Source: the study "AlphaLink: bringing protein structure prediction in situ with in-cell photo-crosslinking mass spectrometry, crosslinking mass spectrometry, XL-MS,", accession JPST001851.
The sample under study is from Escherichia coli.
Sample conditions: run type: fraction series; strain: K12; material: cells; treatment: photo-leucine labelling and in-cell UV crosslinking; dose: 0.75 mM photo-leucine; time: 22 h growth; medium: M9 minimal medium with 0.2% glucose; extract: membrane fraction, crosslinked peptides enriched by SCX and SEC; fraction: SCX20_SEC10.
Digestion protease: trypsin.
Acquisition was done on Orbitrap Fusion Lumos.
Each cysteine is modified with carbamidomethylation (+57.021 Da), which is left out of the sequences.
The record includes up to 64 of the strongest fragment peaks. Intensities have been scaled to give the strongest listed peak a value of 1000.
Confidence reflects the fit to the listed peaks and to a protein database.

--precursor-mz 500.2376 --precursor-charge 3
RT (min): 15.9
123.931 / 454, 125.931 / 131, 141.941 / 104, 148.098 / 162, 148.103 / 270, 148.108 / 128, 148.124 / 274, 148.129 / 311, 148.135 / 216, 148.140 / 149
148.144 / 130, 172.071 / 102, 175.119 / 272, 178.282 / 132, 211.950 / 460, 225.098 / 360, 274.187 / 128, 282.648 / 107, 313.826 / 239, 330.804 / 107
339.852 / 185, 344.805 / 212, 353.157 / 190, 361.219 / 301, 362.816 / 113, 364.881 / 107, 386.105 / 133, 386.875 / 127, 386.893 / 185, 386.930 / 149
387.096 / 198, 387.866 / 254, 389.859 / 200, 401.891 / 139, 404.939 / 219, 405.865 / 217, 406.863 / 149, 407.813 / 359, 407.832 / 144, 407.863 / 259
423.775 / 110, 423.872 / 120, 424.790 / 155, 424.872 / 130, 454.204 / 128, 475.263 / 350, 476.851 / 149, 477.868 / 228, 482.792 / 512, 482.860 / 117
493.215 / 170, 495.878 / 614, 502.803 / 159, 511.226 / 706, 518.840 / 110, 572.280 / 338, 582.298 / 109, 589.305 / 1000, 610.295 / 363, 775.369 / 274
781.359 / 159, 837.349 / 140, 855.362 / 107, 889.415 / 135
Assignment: SHQTGVNGENNSVR - very strong, 99%
Modified residues: none
Monoisotopic mass: 1497.6920 Da
Precursor error: -0.7 ppm
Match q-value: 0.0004
From protein: Antigen 43 (flu, P39180)
Location: 732-745
Observed mass: 1497.691 Da
Marked peaks:
123.931 / 454 (?), 125.931 / 131 (?), 141.941 / 104 (?), 148.098 / 162 (?), 148.103 / 270 (?), 148.108 / 128 (?), 148.124 / 274 (?), 148.129 / 311 (?), 148.135 / 216 (?), 148.140 / 149 (?)
148.144 / 130 (?), 172.071 / 102 (?), 175.119 / 272 (y1), 178.282 / 132 (?), 211.950 / 460 (?), 225.098 / 360 (b2), 274.187 / 128 (y2), 282.648 / 107 (?), 313.826 / 239 (?), 330.804 / 107 (?)
339.852 / 185 (?), 344.805 / 212 (?), 353.157 / 190 (b3), 361.219 / 301 (y3), 362.816 / 113 (?), 364.881 / 107 (?), 386.105 / 133 (?), 386.875 / 127 (?), 386.893 / 185 (?), 386.930 / 149 (?)
387.096 / 198 (?), 387.866 / 254 (?), 389.859 / 200 (?), 401.891 / 139 (?), 404.939 / 219 (?), 405.865 / 217 (?), 406.863 / 149 (?), 407.813 / 359 (?), 407.832 / 144 (?), 407.863 / 259 (?)
423.775 / 110 (?), 423.872 / 120 (?), 424.790 / 155 (?), 424.872 / 130 (?), 454.204 / 128 (b4), 475.263 / 350 (y4), 476.851 / 149 (?), 477.868 / 228 (?), 482.792 / 512 (?), 482.860 / 117 (?)
493.215 / 170 (b5-H2O), 495.878 / 614 (?), 502.803 / 159 (?), 511.226 / 706 (b5), 518.840 / 110 (?), 572.280 / 338 (y5-NH3), 582.298 / 109 (a6), 589.305 / 1000 (y5), 610.295 / 363 (b6), 775.369 / 274 (y7)
781.359 / 159 (b8), 837.349 / 140 (?), 855.362 / 107 (?), 889.415 / 135 (y8)